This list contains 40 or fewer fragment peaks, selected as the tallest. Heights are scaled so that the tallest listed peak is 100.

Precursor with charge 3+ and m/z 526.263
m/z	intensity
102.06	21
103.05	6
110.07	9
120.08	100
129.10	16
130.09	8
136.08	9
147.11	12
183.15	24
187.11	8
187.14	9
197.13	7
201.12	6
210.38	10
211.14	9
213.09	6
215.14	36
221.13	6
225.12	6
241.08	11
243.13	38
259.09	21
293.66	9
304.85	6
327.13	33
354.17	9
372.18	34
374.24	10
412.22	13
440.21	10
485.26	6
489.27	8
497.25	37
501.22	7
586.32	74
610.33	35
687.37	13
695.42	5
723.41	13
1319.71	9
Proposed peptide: LEELEEFTPDNIK
Reliability: very high, 99%
Molecular formula: C70H109N15O26
Share of listed intensity explained: 69%
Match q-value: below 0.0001
Protein: Glutamate--tRNA ligase (gltX, P22250)
Position in protein: 418-430
Taxon: Bacillus subtilis
Neutral mass: 1575.767 Da
Fragment ions: 102.06: immonium E | 120.08: immonium F | 129.10: y1-H2O | 130.09: y1-NH3 | 147.11: y1 | 213.09: PD internal | 215.14: a2 | 225.12: b2-H2O | 241.08: EE-H2O internal | 243.13: b2 | 259.09: EE internal | 293.66: y5(2+) | 327.13: PDN internal | 354.17: b3-H2O | 372.18: b3 | 374.24: y3 | 440.21: PDNI internal | 485.26: b4 | 489.27: y4 | 501.22: EELE internal | 586.32: y5 | 687.37: y6

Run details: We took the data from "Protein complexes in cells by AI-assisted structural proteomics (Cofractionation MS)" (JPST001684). Sampled organism(s): Bacillus subtilis subsp. subtilis str. 168. Recorded for this sample: strain: 168. Digestion enzyme: trypsin. Spectrometer: Q Exactive.